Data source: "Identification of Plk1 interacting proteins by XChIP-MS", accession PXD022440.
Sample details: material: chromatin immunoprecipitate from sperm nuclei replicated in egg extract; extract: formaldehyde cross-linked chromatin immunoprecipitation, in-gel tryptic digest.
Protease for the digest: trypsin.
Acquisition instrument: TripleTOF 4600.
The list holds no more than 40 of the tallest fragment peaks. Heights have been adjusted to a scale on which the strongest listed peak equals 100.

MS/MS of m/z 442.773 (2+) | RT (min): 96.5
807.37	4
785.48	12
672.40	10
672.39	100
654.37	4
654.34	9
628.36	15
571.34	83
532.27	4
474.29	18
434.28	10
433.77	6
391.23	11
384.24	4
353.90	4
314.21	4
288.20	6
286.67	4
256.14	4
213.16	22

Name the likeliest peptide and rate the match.
VLTPWLR (strong)

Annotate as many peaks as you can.
213.16 → b2
288.20 → y2
314.21 → b3
384.24 → y6-H2O 2+
433.77 → prec-H2O 2+
571.34 → y4
654.37 → y5-H2O
672.39 → y5

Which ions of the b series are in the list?
b2 and b3.